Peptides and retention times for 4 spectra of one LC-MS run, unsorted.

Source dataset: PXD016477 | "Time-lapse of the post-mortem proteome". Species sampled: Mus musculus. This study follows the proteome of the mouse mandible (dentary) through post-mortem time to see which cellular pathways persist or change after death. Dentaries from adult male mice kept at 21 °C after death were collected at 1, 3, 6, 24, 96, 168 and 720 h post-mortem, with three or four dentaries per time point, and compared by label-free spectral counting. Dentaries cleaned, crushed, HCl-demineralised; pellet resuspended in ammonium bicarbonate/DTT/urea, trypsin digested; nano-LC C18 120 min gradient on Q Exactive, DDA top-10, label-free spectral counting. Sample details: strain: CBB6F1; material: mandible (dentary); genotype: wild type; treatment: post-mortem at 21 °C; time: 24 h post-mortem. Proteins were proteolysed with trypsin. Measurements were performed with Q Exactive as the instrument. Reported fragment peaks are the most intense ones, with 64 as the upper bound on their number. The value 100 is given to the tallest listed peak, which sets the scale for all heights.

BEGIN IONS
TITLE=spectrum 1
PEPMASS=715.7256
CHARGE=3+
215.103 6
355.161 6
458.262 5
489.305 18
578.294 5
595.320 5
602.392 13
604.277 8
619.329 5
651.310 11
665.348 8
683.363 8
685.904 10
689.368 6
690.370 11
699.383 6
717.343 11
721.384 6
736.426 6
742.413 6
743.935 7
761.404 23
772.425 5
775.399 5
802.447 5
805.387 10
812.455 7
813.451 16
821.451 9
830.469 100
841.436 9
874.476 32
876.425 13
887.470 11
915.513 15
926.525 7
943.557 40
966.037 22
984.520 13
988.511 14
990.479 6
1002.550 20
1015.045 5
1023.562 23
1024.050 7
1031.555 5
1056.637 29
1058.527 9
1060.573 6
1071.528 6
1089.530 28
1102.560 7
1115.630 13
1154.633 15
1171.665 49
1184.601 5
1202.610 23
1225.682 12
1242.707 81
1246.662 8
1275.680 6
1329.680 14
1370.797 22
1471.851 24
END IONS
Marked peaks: [(489.31, "y5+"), (602.39, "y6+"), (830.47, "y8+"), (943.56, "y9+"), (1056.64, "y10+"), (1171.67, "y11+"), (1242.71, "y12+"), (1370.80, "y13+"), (685.90, "y13++"), (1471.85, "y14+"), (736.43, "y14++"), (915.51, "y18++"), (966.04, "y19++"), (1023.56, "y20++"), (215.10, "b2+"), (1089.53, "b11+"), (1202.61, "b12+"), (812.46, "y8-H2O+"), (813.45, "y8-NH3+"), (926.53, "y9-NH3+"), (1154.63, "y11-NH3+"), (1225.68, "y12-NH3+"), (821.45, "y16-H2O++"), (1015.05, "y20-NH3++"), (355.16, "b4-H2O+"), (1071.53, "b11-H2O+"), (1184.60, "b12-H2O+")]
Assignment: VDTGIGMTKADLINNLGTIAK, secure
Recorded at 91.2 min

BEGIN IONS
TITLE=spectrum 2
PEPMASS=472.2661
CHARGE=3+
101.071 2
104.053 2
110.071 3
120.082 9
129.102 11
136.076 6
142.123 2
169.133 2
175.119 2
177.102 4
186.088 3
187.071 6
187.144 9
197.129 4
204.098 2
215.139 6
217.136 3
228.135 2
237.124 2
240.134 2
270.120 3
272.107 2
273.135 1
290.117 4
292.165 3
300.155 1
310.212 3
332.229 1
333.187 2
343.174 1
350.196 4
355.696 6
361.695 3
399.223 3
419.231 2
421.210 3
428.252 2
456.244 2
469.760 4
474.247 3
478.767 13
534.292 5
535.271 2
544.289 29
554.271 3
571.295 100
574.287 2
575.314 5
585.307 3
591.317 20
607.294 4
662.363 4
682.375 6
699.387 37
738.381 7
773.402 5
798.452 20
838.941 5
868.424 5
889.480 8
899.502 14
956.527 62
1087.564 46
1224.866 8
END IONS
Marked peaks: [(175.12, "y1+"), (474.25, "y4+"), (571.30, "y5+"), (699.39, "y6+"), (350.20, "y6++"), (798.45, "y7+"), (899.50, "y8+"), (956.53, "y9+"), (478.77, "y9++"), (1087.56, "y10+"), (544.29, "y10++"), (215.14, "b2+"), (343.17, "y3-NH3+"), (554.27, "y5-NH3+"), (682.38, "y6-NH3+"), (469.76, "y9-H2O++"), (197.13, "b2-H2O+"), (310.21, "b3-H2O+"), (187.14, "a2+"), (186.09, "internal NA"), (272.11, "internal MGT-H2O"), (290.12, "internal MGT"), (104.05, "imm. M")]
Assignment: ITIMGTVKPNANR, secure
Recorded at 56.3 min

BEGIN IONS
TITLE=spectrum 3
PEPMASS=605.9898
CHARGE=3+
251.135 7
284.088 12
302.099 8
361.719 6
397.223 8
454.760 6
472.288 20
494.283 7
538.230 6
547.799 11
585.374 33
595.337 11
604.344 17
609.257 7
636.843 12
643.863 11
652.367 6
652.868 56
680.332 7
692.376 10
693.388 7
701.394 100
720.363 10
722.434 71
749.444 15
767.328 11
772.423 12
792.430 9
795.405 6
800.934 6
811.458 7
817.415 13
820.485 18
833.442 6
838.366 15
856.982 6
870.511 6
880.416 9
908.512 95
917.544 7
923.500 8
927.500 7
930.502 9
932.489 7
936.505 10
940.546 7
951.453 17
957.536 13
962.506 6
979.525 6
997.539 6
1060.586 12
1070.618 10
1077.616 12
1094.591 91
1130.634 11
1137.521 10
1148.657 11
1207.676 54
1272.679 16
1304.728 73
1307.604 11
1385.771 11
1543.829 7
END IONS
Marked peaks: [(472.29, "y4+"), (585.37, "y5+"), (722.43, "y6+"), (361.72, "y6++"), (908.51, "y7+"), (454.76, "y7++"), (1094.59, "y8+"), (547.80, "y8++"), (1207.68, "y9+"), (604.34, "y9++"), (1304.73, "y10+"), (652.87, "y10++"), (701.39, "y11++"), (302.10, "b3+"), (595.34, "y9-H2O++"), (643.86, "y10-H2O++"), (284.09, "b3-H2O+"), (397.22, "internal PLW"), (720.36, "internal PLWWH"), (817.42, "internal PPLWWH"), (833.44, "internal PLWWHI")]
Assignment: EGDLPPLWWHIVTRP, secure
Recorded at 105.6 min

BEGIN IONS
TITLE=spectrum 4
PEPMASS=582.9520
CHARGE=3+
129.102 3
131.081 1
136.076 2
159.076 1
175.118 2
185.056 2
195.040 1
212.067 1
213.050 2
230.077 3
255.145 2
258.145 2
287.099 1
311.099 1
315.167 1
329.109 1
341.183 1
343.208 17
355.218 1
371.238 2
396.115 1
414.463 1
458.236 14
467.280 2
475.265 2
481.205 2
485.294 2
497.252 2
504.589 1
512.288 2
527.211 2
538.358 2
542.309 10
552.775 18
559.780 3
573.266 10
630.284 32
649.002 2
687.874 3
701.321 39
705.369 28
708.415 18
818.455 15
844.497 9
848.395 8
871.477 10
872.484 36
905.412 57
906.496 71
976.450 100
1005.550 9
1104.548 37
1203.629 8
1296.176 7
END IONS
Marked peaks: [(175.12, "y1+"), (343.21, "y3+"), (458.24, "y4+"), (573.27, "y5+"), (630.28, "y6+"), (701.32, "y7+"), (848.40, "y8+"), (905.41, "y9+"), (976.45, "y10+"), (1104.55, "y11+"), (552.78, "y11++"), (230.08, "b2+"), (287.10, "b3+"), (255.15, "y2-NH3+"), (212.07, "b2-H2O+"), (213.05, "b2-NH3+"), (527.21, "b6-NH3+"), (258.15, "internal SGL"), (315.17, "internal GSGL")]
Assignment: DNGSGLVKAGFAGDDAPR, secure
Recorded at 60.7 min